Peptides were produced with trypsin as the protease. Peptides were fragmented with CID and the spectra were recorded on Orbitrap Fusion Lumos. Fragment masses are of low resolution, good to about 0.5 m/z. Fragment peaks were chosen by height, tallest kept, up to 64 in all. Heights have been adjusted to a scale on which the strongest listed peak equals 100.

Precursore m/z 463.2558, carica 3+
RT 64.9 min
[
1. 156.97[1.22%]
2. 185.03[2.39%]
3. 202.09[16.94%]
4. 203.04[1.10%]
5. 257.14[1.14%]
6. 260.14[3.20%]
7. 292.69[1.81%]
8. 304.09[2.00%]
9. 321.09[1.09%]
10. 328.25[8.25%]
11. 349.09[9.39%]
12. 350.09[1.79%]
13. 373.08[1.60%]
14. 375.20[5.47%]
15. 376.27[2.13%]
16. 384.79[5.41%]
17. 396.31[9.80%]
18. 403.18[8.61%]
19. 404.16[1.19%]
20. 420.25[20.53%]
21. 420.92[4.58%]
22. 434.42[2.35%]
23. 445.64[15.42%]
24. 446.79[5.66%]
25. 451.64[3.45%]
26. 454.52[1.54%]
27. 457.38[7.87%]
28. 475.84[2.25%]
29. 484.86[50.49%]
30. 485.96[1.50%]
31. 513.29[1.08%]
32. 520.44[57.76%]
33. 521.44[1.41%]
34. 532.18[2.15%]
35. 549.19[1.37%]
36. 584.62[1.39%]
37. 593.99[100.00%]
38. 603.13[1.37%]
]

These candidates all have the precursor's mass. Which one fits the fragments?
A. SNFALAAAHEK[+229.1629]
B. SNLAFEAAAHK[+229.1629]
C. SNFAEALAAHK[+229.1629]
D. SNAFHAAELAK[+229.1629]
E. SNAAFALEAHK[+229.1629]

Answer: C
Matched fragment ions of the b and y series: 7 for A, 8 for B, 14 for C, 6 for D and 7 for E.

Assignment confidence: 99%
What each peak is: y4++ = 328.25 | y5++ = 384.79 | y7++ = 484.86 | y8++ = 520.44 | y9++ = 593.99 | y9+++ = 396.31 | y10+++ = 434.42 | b2 = 202.09 | b3 = 349.09 | y7-H2O++ = 475.84 | b2-NH3 = 185.03 | b5-NH3 = 532.18 | b4-NH3 or b8++ = 403.18 | b4 or y6++ = 420.25 | prec-H2O+++ = 457.38 | b3 13C = 350.09